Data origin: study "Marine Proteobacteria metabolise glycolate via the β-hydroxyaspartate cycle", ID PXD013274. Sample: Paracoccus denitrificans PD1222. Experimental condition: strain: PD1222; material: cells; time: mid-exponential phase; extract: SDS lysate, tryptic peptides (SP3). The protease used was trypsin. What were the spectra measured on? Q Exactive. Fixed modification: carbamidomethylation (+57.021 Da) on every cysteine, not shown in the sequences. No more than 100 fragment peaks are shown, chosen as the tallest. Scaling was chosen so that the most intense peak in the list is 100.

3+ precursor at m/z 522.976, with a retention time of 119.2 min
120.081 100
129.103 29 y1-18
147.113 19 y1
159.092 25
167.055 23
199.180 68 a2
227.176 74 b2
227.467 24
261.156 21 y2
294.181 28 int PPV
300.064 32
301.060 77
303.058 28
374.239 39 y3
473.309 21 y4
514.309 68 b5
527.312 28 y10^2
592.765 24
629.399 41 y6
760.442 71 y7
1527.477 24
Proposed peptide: LLVGMPPVMGVVLNK
Confidence in the match: 99%
Mods: none
Explained intensity: 59%
Bonds covered: 8 of 14
Species: Paracoccus denitrificans
Measured neutral mass: 1565.906 Da